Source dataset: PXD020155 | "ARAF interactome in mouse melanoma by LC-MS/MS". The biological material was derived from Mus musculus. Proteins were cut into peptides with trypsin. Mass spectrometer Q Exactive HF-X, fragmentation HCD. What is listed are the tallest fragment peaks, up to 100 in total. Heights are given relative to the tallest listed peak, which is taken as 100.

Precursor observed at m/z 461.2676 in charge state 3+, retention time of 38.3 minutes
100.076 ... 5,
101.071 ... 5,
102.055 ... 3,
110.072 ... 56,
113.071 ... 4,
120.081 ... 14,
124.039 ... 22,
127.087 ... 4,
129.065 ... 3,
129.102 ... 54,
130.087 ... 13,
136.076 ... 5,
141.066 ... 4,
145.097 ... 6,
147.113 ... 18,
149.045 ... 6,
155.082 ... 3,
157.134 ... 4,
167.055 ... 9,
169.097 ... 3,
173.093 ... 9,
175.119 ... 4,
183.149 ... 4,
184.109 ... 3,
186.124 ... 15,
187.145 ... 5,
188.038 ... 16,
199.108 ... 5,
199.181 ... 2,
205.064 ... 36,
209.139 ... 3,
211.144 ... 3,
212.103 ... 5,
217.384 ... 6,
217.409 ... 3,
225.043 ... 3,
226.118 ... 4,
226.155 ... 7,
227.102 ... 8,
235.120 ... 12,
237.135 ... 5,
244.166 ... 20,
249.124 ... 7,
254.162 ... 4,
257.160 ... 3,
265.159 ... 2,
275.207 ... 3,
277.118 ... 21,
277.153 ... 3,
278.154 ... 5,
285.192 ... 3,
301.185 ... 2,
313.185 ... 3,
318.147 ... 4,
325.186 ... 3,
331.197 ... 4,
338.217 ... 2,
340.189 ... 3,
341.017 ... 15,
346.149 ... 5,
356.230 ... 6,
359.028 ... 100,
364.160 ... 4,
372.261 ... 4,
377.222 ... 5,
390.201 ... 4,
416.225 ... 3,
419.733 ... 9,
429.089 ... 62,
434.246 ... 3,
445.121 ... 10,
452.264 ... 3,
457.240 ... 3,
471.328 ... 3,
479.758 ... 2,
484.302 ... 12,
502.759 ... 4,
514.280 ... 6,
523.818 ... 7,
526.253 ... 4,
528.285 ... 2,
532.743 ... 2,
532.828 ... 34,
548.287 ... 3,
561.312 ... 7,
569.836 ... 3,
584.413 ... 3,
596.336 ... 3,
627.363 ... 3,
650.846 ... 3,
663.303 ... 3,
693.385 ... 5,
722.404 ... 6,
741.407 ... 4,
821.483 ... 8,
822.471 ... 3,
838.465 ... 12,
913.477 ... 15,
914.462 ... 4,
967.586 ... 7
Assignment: GM[Oxidation]IPPGTQLVKPK
ID confidence: confident, 99%
Modifications: oxidation on M2
Molecular formula: C62H108N16O17S
Matched intensity: 26%
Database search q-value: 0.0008
From protein: E3 ubiquitin-protein ligase MYCBP2 (Mycbp2, Q7TPH6)
Location: 2443-2455
Species: Mus musculus
Precursor neutral mass: 1380.781 Da
Order not fixed by the main ion series: G1-M2, P5-Q8
Peak identities: y1 147.113; y2 244.166; y3 372.261; y4 471.328; y5 584.413; y9 967.586; y9++ 484.302; y10++ 532.828; b2 205.064; b3 318.147; y1-H2O 129.102; y1-NH3 130.087; y2-H2O 226.155; y10-H2O++ 523.818; b2-CH4SO 141.066; immonium Q 101.071
Probable second peptide in the scan: HPELADKNVPNLHVMK, 4+, precursor 461.25. Ions: b2 235.120; y2 278.154; b3 364.160; y3 377.222; y4 514.280; b5 548.287; y5 627.363; y6 741.407; y7 838.465